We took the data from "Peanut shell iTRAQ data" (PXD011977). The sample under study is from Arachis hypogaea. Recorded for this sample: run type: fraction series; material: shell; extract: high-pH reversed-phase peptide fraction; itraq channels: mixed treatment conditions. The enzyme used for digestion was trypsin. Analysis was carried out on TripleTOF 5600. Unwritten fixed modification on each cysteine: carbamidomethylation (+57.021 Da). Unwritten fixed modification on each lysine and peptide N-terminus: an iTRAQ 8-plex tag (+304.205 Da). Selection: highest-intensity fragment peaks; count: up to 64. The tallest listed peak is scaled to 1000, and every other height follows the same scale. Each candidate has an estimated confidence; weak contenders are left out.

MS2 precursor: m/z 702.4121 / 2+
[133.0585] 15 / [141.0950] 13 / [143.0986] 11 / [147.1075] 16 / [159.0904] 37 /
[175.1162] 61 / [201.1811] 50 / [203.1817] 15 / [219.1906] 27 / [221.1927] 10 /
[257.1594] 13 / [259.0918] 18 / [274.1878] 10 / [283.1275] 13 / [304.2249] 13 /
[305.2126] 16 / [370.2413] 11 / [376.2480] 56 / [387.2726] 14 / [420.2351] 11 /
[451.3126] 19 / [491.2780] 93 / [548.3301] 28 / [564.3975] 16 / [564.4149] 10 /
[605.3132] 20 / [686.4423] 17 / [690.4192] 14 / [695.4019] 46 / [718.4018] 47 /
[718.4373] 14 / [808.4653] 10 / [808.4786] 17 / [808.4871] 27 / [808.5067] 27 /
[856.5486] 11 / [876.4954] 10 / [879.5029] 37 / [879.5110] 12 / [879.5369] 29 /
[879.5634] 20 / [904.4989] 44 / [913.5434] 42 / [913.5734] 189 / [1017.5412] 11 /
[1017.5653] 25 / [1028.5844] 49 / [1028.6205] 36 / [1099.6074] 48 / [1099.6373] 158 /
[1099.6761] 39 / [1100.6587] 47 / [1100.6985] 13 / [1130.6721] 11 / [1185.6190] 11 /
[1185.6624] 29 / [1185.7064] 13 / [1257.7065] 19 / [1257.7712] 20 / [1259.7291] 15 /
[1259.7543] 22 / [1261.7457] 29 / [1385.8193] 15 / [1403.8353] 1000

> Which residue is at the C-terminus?
That is arginine (R).

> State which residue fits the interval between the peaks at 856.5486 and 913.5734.
The gap equals 57.0248 and corresponds to glycine (G), which has a residue mass of 57.0215.

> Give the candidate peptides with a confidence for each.
ADGGLWLLVR
How sure: high

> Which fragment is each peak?
* 175.12 = y1
* 274.19 = y2
* 387.27 = y3
* 686.44 = y5
* 856.55 = y7
* 913.57 = y8
* 1028.58 = y9
* 376.25 = b1
* 491.28 = b2
* 605.31 = b4
* 718.40 = b5
* 904.50 = b6
* 1017.57 = b7
* 1130.67 = b8
* 257.16 = y2-NH3
* 370.24 = y3-NH3
* 876.50 = a6
* 1403.84 = prec
* 159.09 = imm(W)
* 305.21 = cleaved tag

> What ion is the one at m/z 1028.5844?
The annotation at m/z 1028.5844 is y9, which stands for the last 9 residues (DGGLWLLVR), charge 1+.

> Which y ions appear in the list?
y1, y2, y3, y5, y7, y8 and y9.

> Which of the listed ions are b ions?
b1, b2, b4, b5, b6, b7 and b8.